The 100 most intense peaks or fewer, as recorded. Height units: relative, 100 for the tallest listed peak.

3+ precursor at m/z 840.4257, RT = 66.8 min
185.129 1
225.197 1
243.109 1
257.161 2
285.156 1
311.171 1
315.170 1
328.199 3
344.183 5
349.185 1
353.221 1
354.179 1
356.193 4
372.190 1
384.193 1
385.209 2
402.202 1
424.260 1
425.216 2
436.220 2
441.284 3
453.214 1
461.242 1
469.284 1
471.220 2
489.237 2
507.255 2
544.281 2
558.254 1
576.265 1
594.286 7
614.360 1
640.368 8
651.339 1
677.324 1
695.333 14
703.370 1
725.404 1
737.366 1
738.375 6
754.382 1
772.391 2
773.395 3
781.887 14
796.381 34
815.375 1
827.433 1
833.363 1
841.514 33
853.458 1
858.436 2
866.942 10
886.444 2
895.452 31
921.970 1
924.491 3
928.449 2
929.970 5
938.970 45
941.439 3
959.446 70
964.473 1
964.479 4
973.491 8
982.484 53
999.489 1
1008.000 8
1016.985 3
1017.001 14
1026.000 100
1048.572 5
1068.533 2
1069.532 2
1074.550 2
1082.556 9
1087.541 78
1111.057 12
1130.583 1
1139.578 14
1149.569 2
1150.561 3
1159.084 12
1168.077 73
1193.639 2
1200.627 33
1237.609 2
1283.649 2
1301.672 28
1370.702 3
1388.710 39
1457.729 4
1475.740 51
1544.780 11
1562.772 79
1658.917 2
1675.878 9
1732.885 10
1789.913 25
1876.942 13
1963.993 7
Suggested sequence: AIGGGLSSSGGLSSSTIKYTTSASSSR (confidence 99%)
Modifications: none | Formula: C103H175N31O42 | Calculated monoisotopic mass: 2518.2511 Da | Precursor error: +1.7 ppm | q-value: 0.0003 | Protein match: Keratin, type II cytoskeletal 6B (Krt6b, Q9Z331) | Position in protein: 531-557 | Species: Mus musculus | Precursor neutral mass: 2518.255 Da
Matched peaks: 185.13 b2, 285.16 internal-IGGG, 315.17 internal-GGLS, 328.20 a5, 349.19 y3, 356.19 b5, 436.22 y4, 441.28 a6, 469.28 b6, 471.22 y9-H2O^2, 489.24 y5-H2O, 507.26 y5, 544.28 y10^2, 594.29 y6, 651.34 y12^2, 677.32 y7-H2O, 695.33 y7, 738.38 y14^2, 781.89 y15^2, 796.38 y8, 858.44 y17-NH3^2, 866.94 y17^2, 886.44 y18-H2O^2, 895.45 y18^2, 929.97 y19-H2O^2, 938.97 y19^2, 941.44 y9-H2O, 959.45 y9, 973.49 y20-H2O^2, 982.48 y20^2, 1016.99 y21-H2O^2, 1026.00 y21^2, 1069.53 y10-H2O, 1082.56 y22^2, 1087.54 y10, 1111.06 y23^2, 1139.58 y24^2, 1159.08 y25-H2O^2, 1168.08 y25^2, 1200.63 y11, 1283.65 y12-H2O, 1301.67 y12, 1370.70 y13-H2O, 1388.71 y13, 1457.73 y14-H2O, 1475.74 y14, 1544.78 y15-H2O, 1562.77 y15, 1675.88 y16, 1732.89 y17, 1789.91 y18, 1876.94 y19

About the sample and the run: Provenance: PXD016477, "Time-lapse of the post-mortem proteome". Sample origin: Mus musculus. The enzyme used for digestion was trypsin. The measurements were made on Q Exactive.